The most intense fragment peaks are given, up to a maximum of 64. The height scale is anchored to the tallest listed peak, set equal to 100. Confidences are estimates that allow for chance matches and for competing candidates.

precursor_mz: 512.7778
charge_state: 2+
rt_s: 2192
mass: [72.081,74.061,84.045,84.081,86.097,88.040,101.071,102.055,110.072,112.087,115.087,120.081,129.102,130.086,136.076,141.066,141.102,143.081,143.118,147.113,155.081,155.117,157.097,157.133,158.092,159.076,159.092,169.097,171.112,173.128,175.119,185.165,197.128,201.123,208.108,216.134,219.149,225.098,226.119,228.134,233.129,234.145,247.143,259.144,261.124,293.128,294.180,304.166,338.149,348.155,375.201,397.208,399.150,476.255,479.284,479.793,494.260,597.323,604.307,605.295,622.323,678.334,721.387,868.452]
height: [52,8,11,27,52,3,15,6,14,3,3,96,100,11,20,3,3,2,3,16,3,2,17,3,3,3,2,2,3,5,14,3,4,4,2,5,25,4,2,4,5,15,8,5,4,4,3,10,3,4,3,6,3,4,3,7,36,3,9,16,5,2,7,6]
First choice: GVFVQPYSK [0.99]
PTMs: none; Elemental formula: C49H73N11O13; Error: +2.1 ppm; Share of listed intensity explained: 74%; Bond coverage: 7 of 8; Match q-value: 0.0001; Protein's organism: Phaeocystis antarctica; Residues whose order the peaks leave open: G1-V2
Identified fragments: 72.081 imm V; 84.045 imm Q-NH3; 84.081 imm K-NH3; 101.071 imm Q; 120.081 imm F; 129.102 a2; 130.086 y1-NH3; 136.076 imm Y; 147.113 y1; 157.097 b2; 216.134 y2-H2O; 219.149 int VF-CO; 226.119 int QP; 228.134 int VQ; 233.129 int PY-CO; 234.145 y2; 247.143 int VF; 261.124 int PY; 304.166 b3; 348.155 int PYS; 375.201 int FVQ; 397.208 y3; 476.255 y4-H2O; 494.260 y4; 604.307 y5-H2O; 605.295 y5-NH3; 622.323 y5; 721.387 y6; 868.452 y7

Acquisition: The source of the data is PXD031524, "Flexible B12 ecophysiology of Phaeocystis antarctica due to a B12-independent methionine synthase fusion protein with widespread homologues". Material from Phaeocystis antarctica was analysed. Digestion of the proteins employed trypsin. These spectra were measured on Q Exactive.